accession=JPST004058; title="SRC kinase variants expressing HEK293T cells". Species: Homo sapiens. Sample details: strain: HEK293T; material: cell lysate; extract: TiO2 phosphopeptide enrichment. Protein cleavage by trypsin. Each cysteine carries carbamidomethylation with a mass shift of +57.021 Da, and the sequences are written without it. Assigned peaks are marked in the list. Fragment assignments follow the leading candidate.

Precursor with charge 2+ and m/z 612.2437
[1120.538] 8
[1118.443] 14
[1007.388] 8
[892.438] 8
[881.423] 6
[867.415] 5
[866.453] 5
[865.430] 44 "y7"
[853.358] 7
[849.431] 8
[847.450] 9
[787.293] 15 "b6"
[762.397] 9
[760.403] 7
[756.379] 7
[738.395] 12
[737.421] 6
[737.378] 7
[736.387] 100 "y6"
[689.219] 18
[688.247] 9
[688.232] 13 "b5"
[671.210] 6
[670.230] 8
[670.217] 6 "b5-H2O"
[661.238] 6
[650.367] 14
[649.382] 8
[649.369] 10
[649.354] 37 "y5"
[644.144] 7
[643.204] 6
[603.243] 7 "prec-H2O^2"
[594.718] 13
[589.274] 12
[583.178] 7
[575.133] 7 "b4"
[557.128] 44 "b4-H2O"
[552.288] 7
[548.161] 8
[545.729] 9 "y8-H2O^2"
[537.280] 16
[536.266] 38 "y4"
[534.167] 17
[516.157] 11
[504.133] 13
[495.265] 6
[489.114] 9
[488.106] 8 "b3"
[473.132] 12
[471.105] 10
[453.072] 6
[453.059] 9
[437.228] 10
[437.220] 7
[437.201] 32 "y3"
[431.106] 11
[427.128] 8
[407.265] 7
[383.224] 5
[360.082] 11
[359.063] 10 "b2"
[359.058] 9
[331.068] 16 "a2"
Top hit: DY(ph)ESLVMMR (prob. 0.99)
Modified residues: phosphorylation on Y2
Error: -2.9 ppm
Share of listed intensity explained: 47%
Cleavages seen: 5 of 8
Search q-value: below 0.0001
Order not fixed by the main ion series: D1-Y2, M7-R9